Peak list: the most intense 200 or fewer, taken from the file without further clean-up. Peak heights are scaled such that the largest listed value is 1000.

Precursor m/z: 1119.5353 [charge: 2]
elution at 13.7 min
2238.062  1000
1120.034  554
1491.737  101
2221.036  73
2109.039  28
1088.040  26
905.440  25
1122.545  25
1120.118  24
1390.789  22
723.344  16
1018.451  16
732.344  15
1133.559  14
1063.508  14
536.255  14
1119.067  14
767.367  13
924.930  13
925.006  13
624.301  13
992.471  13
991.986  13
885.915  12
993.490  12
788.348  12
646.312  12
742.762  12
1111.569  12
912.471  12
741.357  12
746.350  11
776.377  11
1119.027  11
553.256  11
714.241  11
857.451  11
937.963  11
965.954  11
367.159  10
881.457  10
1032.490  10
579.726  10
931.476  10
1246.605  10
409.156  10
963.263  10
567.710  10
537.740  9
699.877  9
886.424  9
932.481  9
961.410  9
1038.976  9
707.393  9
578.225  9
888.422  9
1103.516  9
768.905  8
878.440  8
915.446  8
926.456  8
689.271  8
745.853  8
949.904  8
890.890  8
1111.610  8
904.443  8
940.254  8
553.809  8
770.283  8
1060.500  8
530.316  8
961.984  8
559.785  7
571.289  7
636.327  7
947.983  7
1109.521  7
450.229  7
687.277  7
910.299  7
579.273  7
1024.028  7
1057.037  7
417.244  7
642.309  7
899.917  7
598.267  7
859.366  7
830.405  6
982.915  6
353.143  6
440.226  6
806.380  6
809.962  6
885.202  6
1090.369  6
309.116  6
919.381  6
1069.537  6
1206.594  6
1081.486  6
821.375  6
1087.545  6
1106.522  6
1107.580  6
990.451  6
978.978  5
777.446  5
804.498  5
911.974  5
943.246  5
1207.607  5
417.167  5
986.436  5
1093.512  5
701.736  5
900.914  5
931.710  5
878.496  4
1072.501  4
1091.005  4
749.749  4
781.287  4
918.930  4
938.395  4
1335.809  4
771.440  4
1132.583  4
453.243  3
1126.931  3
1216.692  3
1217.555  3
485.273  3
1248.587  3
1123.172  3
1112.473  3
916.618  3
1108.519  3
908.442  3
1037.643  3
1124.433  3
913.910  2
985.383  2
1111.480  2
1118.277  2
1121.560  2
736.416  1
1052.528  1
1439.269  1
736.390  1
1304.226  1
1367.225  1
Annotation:
417.244 → y4
878.440 → y8
992.471 → y9
1106.522 → y10
2109.039 → y20
1032.490 → b10
918.930 → y17-NH3(2+)
367.159 → b4-NH3
553.256 → b6-NH3
624.301 → b7-NH3
Proposed peptide: QGPTSVAYVEVNNNSM(ox)LNVGK via the M+1 peak, very weak, 25% / Q(deam)GPTSVAYVEVNNNSM(ox)LNVGK, very weak, 10% / QGPTSVAYVEVN(deam)NNSM(ox)LNVGK, very weak, 10% / something unlisted, weak, 55%

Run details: For digestion, trypsin was used. Tandem mass spectra were obtained on timsTOF Pro by means of CID fragmentation.